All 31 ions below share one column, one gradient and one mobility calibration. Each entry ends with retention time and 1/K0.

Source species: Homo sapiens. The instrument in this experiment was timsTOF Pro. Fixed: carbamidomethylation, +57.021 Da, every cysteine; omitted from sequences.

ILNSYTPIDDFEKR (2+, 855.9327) RT 56.1 min; 1/K0 = 1.176
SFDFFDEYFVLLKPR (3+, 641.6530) RT 104.1 min; 1/K0 = 0.930
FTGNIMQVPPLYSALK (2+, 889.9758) RT 84.8 min; 1/K0 = 1.126
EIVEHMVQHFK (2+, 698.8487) RT 38.0 min; 1/K0 = 1.001
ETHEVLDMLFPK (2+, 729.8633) RT 71.5 min; 1/K0 = 1.027
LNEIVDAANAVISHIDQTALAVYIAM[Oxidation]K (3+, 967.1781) RT 109.7 min; 1/K0 = 1.070
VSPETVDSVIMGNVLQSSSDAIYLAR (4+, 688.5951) RT 102.3 min; 1/K0 = 0.967
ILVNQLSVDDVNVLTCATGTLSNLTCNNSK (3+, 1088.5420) RT 100.8 min; 1/K0 = 1.275
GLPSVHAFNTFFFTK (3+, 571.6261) RT 79.3 min; 1/K0 = 0.820
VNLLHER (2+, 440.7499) RT 22.3 min; 1/K0 = 0.815
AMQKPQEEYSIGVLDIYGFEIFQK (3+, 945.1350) RT 98.2 min; 1/K0 = 1.042
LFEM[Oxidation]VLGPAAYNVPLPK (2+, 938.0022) RT 86.1 min; 1/K0 = 1.147
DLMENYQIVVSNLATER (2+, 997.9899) RT 90.5 min; 1/K0 = 1.174
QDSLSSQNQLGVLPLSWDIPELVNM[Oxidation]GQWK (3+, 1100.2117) RT 106.8 min; 1/K0 = 1.087
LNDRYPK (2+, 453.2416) RT 9.1 min; 1/K0 = 0.826
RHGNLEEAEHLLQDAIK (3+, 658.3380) RT 57.5 min; 1/K0 = 0.947
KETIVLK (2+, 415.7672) RT 17.7 min; 1/K0 = 0.780
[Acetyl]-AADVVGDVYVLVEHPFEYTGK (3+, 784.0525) RT 107.4 min; 1/K0 = 1.010
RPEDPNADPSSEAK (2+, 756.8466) RT 17.3 min; 1/K0 = 0.988
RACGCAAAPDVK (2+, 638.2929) RT 16.4 min; 1/K0 = 0.975
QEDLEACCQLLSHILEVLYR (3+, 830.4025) RT 106.7 min; 1/K0 = 0.980
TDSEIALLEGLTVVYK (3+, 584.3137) RT 96.2 min; 1/K0 = 0.911
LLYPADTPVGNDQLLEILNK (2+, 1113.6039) RT 94.2 min; 1/K0 = 1.245
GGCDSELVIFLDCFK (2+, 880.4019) RT 97.1 min; 1/K0 = 1.117
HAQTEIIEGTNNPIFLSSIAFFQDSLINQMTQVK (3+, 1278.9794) RT 109.5 min; 1/K0 = 1.191
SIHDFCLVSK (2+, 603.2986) RT 41.1 min; 1/K0 = 0.937
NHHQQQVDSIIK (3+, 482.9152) RT 19.6 min; 1/K0 = 0.775
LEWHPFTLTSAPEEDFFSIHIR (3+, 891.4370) RT 93.3 min; 1/K0 = 1.074
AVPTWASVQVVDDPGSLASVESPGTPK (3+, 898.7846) RT 81.8 min; 1/K0 = 1.094
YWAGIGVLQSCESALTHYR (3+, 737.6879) RT 77.0 min; 1/K0 = 0.977
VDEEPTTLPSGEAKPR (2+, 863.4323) RT 32.1 min; 1/K0 = 1.092